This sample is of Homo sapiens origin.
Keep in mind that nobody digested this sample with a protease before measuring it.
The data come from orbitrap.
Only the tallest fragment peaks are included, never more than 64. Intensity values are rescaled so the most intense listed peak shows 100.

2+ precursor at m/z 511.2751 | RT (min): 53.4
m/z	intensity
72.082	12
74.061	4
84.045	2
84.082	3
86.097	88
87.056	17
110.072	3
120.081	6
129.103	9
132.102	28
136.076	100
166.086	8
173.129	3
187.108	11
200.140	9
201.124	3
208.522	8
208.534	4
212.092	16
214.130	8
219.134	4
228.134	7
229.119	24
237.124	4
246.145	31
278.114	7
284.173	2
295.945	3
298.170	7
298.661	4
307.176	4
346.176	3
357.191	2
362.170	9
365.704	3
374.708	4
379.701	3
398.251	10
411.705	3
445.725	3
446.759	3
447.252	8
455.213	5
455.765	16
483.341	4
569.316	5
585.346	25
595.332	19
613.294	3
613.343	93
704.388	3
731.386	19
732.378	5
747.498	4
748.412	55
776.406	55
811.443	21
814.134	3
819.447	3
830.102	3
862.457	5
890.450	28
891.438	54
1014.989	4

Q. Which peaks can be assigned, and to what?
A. 132.102: y1; 246.145: y2; 214.130: b2; 398.251: b4; 613.343: b6; 307.176: b6 2+; 776.406: b7; 890.450: b8; 445.725: b8 2+; 228.134: y2-H2O; 229.119: y2-NH3; 595.332: b6-H2O; 298.170: b6-H2O 2+; 298.661: b6-NH3 2+; 379.701: b7-H2O 2+; 585.346: a6; 748.412: a7; 862.457: a8; 278.114: internal YN; 74.061: imm. T; 86.097: imm. L/I; 87.056: imm. N; 136.076: imm. Y

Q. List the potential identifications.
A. GRIANTYNL 0.99

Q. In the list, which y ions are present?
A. y1 and y2.

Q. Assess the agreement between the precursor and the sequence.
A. +0.4 ppm, based on a calculated m/z of 511.2749.